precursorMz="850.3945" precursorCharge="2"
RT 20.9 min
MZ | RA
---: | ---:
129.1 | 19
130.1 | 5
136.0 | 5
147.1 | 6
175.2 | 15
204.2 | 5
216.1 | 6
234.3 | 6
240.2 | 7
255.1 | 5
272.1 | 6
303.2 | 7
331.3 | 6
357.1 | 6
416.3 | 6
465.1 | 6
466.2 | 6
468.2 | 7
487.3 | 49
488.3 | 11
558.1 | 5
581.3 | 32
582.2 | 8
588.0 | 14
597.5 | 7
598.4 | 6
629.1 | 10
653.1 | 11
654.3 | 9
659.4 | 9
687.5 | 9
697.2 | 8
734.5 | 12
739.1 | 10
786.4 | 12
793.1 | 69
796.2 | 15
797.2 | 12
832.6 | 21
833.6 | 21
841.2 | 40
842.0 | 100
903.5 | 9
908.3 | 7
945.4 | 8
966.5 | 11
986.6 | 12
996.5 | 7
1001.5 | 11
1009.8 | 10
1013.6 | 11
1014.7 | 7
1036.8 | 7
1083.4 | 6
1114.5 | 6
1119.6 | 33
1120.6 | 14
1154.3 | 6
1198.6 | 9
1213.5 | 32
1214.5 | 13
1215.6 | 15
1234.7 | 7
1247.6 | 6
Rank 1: DRGHDSEMIGDLQAR (0.99)
Mods: none | Cleavages seen: 8 of 14 | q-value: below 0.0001 | Source protein: Rho-associated protein kinase 1 (Rock1, P70335) | Location: 616-630 | Protein's organism: Mus musculus
Ion assignments:
y1	175.2
b2-NH3	255.1
b2	272.1
y3-NH3	357.1
b4	466.2
y4	487.3
y4+i	488.3
b5	581.3
b5+i	582.2
y6	659.4
y14(2+)	793.1
precursor-H2O(2+)	841.2
y8	903.5
y10	1119.6
y10+i	1120.6
b11	1213.5
b11+i	1214.5
y11	1234.7

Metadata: Taxonomy: Mus musculus. Sample details: strain: TX1072 female embryonic stem cell line or derived clone; material: embryonic stem cell nuclear extract; extract: anti-FLAG immunoprecipitation, on-bead digest. The enzyme used for digestion was trypsin. Fragmentation was carried out by HCD, with Orbitrap Fusion as the instrument. The fragment scans are low resolution (about ±0.5 m/z).